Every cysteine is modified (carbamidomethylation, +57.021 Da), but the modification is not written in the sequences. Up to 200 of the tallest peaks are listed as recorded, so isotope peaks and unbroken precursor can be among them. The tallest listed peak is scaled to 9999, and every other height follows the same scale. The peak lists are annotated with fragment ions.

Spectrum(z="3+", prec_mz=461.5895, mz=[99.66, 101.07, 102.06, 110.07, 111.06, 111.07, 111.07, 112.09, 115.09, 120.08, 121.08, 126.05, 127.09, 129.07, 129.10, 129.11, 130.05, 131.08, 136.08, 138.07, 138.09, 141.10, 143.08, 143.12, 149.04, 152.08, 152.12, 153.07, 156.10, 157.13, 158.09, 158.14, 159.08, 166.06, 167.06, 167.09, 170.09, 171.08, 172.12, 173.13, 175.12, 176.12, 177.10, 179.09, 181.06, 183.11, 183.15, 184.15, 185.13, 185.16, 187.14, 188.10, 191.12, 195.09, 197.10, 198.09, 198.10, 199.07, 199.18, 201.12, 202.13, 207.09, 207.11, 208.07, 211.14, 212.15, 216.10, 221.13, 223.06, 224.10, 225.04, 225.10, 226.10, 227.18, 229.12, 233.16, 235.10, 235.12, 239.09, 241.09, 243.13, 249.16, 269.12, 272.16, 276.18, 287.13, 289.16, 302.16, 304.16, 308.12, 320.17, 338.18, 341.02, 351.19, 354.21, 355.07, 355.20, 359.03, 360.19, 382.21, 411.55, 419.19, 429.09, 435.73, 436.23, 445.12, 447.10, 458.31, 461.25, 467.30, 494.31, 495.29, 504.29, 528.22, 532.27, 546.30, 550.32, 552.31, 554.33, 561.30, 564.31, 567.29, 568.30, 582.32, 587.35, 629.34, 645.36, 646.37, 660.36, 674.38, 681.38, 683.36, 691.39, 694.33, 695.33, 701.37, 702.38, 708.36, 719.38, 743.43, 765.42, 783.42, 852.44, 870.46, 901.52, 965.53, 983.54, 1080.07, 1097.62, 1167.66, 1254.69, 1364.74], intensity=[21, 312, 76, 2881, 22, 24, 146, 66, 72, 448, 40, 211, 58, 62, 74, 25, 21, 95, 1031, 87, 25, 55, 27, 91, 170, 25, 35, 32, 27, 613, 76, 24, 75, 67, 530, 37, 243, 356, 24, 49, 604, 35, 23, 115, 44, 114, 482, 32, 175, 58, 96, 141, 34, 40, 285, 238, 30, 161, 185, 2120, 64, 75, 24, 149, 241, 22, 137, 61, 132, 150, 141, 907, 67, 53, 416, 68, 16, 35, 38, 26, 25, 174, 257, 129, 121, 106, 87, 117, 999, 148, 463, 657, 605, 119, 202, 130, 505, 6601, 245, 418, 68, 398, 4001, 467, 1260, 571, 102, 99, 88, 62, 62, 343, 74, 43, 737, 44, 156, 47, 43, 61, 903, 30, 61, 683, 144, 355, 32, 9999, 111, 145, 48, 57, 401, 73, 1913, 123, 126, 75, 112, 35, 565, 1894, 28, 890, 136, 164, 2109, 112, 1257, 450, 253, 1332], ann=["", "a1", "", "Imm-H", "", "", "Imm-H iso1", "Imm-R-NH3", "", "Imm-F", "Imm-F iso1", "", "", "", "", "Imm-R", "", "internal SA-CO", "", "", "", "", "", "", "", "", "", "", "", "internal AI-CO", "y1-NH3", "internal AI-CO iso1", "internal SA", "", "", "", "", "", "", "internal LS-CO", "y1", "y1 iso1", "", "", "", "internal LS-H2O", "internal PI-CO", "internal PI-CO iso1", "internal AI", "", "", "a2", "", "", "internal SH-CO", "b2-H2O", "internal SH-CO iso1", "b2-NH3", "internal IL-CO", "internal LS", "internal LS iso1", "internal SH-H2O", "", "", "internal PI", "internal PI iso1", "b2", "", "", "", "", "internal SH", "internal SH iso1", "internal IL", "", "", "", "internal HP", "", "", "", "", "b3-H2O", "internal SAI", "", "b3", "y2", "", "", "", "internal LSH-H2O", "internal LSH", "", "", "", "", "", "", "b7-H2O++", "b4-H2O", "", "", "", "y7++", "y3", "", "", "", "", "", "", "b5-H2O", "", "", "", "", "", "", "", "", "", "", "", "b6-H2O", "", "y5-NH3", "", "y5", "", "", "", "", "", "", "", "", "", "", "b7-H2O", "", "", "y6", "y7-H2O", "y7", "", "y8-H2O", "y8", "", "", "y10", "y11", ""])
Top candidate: QSAILSHPIFNR
Confidence in the match: 0.99
Other contenders: none
Mods: none
Molecular formula: C62H99N19O17
Intensity explained: 53%
Source protein: Glycine dehydrogenase (decarboxylating) 1 (gcvP1, Q9I137)
Protein positions: 473-484
Taxon: Pseudomonas aeruginosa
Precursor neutral mass: 1381.747 Da

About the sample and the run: Sample from Pseudomonas aeruginosa BWHPSA046. Sample details: strain: PAO1; material: total cell lysate; extract: streptavidin enrichment of desthiobiotin-clicked proteins. Cleaved with trypsin. Analysis was carried out on Q Exactive Plus. Multiply charged fragments may be listed at their singly charged m/z, since the data were charge-deconvoluted.